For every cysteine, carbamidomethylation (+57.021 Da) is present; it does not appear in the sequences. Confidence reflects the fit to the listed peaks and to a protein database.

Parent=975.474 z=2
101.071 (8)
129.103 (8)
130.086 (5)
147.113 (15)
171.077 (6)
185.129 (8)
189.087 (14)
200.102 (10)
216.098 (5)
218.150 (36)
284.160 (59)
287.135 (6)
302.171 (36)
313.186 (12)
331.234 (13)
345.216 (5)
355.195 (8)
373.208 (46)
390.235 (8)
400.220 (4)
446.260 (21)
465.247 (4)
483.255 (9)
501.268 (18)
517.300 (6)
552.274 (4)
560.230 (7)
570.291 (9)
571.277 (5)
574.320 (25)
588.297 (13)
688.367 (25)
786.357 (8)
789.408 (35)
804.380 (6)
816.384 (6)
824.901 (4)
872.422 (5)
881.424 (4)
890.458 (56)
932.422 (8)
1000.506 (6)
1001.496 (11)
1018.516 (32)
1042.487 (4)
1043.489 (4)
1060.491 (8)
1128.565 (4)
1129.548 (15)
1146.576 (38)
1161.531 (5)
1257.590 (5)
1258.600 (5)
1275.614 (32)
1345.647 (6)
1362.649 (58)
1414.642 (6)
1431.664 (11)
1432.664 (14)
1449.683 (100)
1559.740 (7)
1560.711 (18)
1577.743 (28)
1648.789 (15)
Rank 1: STLAQSSEQQTTNGADIAK (99%)
Modified residues: none
Chemical formula: C78H132N24O34
Explained intensity: 94%
Bonds covered: 17 of 18
Measured neutral mass: 1948.933 Da
Residues the ladder does not order: S1-T2
Peak labels: 101.071 is Q immonium, 129.103 is y1-18, 130.086 is y1-17, 147.113 is y1, 171.077 is b2-18, 185.129 is int(LA), 189.087 is b2, 200.102 is int(AQ), 216.098 is int(QS), 218.150 is y2, 284.160 is b3-18, 287.135 is int(AQS), 302.171 is b3, 313.186 is int(LAQ), 331.234 is y3, 345.216 is a4, 355.195 is b4-18, 373.208 is b4, 400.220 is int(LAQS), 446.260 is y4, 483.255 is b5-18, 501.268 is b5, 517.300 is y5, 570.291 is b6-18, 571.277 is b6-17, 574.320 is y6, 588.297 is b6, 688.367 is y7, 786.357 is b8-18, 789.408 is y8, 804.380 is b8, 816.384 is y16-17^2, 872.422 is y17-18^2, 890.458 is y9, 1000.506 is y10-18, 1001.496 is y10-17, 1018.516 is y10, 1042.487 is b10-18, 1043.489 is b10-18 isotope, 1060.491 is b10, 1128.565 is y11-18, 1129.548 is y11-17, 1146.576 is y11, 1161.531 is b11, 1258.600 is y12-17, 1275.614 is y12, 1362.649 is y13, 1431.664 is y14-18, 1432.664 is y14-17, 1449.683 is y14, 1559.740 is y15-18, 1560.711 is y15-17, 1577.743 is y15, 1648.789 is y16

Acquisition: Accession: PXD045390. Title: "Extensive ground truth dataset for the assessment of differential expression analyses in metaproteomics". Enzyme: trypsin. Tandem mass spectra were obtained on Orbitrap Exploris 480 by means of HCD fragmentation.